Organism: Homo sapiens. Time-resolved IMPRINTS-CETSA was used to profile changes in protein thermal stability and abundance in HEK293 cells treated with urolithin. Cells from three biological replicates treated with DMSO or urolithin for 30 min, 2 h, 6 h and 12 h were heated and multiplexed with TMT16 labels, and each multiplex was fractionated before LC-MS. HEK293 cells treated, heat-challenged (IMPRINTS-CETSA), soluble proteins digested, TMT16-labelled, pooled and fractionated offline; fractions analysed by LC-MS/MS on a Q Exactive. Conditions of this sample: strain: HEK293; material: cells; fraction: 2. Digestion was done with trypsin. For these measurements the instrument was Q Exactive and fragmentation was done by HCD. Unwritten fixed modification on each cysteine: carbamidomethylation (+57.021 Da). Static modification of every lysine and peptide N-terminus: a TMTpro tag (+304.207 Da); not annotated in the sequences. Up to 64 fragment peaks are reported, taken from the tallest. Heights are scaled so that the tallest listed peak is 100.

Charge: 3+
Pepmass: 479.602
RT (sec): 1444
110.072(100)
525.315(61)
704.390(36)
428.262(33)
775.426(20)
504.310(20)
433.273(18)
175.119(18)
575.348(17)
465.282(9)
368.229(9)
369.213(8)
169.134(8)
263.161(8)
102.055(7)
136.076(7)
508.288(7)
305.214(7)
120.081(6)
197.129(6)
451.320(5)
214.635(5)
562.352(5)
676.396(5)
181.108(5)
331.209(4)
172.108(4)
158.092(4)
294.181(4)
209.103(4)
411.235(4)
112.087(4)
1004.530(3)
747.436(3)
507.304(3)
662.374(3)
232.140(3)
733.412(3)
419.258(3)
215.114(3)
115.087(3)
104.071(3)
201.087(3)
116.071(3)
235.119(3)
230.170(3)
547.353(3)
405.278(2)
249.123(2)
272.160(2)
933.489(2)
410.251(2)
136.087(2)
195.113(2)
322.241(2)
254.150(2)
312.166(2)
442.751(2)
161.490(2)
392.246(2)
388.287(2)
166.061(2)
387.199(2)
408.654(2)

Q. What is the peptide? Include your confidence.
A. QAAEAHPPVGR
Confidence in the match: 99%

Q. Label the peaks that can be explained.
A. {"102.055": "imm. E", "110.072": "imm. H", "112.087": "imm. R-NH3", "158.092": "y1-NH3", "169.134": "internal PV-CO", "175.119": "y1", "181.108": "internal AH-CO", "195.113": "internal PP", "197.129": "internal PV", "201.087": "internal AE", "209.103": "internal AH", "214.635": "y4 2+", "215.114": "y2-NH3", "232.140": "y2", "235.119": "internal HP", "254.150": "internal PVG", "263.161": "y5 2+", "294.181": "internal PPV", "305.214": "cleaved tag", "331.209": "y3", "405.278": "a1", "410.251": "y4-H2O", "411.235": "y4-NH3", "428.262": "y4", "433.273": "b1", "504.310": "b2", "508.288": "y5-NH3", "525.315": "y5", "547.353": "a3", "575.348": "b3", "662.374": "y6", "676.396": "a4", "704.390": "b4", "733.412": "y7", "747.436": "a5", "775.426": "b5", "933.489": "y9", "1004.530": "y10"}

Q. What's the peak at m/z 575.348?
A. You are looking at b3 at m/z 575.348, which corresponds to the first 3 residues (QAA), charge 1+.

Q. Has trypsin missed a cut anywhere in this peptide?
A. No missed sites.